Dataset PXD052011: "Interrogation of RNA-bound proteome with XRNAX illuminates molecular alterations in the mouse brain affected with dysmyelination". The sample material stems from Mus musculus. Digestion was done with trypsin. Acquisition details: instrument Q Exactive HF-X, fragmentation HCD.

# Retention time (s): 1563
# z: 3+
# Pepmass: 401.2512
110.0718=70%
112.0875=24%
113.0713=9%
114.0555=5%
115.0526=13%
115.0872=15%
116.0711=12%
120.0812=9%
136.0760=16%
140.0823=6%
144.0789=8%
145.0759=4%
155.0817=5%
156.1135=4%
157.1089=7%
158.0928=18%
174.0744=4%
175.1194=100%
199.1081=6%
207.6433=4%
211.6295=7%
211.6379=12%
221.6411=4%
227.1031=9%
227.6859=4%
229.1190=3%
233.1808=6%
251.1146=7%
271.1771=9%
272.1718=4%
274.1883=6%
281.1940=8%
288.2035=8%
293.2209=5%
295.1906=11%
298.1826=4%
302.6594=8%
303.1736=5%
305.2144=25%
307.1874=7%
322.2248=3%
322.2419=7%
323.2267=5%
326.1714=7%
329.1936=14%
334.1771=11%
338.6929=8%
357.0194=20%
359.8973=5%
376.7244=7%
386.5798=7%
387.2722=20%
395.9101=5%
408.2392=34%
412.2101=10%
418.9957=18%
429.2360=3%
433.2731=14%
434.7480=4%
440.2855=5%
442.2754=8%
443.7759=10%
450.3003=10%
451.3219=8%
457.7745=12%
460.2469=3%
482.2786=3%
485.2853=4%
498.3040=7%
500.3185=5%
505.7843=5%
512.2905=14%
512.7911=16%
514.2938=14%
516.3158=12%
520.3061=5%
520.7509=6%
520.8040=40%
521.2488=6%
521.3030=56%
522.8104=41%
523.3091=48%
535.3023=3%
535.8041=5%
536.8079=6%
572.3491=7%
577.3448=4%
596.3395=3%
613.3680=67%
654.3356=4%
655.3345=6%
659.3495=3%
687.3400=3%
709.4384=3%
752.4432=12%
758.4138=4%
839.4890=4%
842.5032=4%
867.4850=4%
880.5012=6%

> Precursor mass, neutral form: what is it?
1200.732 Da, where the mass equals 3 times (m/z − 1.00728).

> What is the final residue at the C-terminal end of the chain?
Arginine [R].

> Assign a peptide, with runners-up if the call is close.
[TMTpro]-QRPEVLR
Match probability: 0.99

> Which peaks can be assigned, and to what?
{"imm(R-NH3)": 112.0875, "y1-H2O": 157.1089, "y1-NH3": 158.0928, "y1": 175.1194, "y2-NH3": 271.1771, "y2": 288.2035, "b2 2+": 295.1906, "y5-H2O 2+": 298.1826, "intact tag": 305.2144, "y5 2+": 307.1874, "internal-PEV": 326.1714, "y6-NH3 2+": 376.7244, "y3": 387.2722, "b4 2+": 408.2392, "b1": 433.2731, "b5 2+": 457.7745, "y4-H2O": 498.3040, "y4": 516.3158, "b2-NH3": 572.3491, "y5-NH3": 596.3395, "y5": 613.3680, "y6-NH3": 752.4432}

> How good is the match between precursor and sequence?
Calculated m/z 401.2494 implies an error of +4.5 ppm.

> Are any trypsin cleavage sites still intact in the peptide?
Count: 0.

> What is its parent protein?
Bromodomain and WD repeat-containing protein 1 (Brwd1, Q921C3), residues 1520 to 1526.

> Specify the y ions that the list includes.
y1, y2, y3, y4 and y5.